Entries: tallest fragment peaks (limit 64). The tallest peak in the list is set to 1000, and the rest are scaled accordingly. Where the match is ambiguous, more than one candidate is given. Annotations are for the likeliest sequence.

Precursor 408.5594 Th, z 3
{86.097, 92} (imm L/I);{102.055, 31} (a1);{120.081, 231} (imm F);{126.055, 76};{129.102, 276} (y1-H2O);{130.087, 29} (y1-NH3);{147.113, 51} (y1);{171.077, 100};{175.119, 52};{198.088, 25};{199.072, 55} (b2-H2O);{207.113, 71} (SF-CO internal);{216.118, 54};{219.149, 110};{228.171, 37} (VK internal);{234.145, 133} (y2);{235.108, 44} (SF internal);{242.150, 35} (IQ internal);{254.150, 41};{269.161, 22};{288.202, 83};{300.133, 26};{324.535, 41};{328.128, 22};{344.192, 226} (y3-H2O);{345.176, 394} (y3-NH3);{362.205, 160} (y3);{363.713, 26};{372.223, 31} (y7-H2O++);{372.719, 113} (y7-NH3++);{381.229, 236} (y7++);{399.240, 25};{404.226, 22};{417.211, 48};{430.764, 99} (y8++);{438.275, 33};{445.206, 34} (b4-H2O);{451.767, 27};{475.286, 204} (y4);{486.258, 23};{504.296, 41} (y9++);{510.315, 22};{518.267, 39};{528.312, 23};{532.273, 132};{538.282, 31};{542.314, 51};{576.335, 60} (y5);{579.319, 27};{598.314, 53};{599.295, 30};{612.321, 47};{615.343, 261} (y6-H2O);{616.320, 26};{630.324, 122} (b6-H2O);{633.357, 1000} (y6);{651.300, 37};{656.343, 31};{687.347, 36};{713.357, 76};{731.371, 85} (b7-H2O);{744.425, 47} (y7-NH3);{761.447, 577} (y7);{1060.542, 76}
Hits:
1) ESFVKGTIQSK	99%
Mods: none
Precursor mass error: +0.5 ppm
Share of listed intensity explained: 75%
Bonds covered: 9 of 10
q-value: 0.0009
Source protein: Myosin-2 (Myh2, G3UW82)
Residues: 45-55

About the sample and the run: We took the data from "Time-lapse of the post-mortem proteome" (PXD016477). This one is from Mus musculus. Sample conditions: strain: CBB6F1; material: mandible (dentary); genotype: wild type; treatment: post-mortem at 21 °C; time: 24 h post-mortem. Peptides were produced with trypsin as the protease. Instrument: Q Exactive.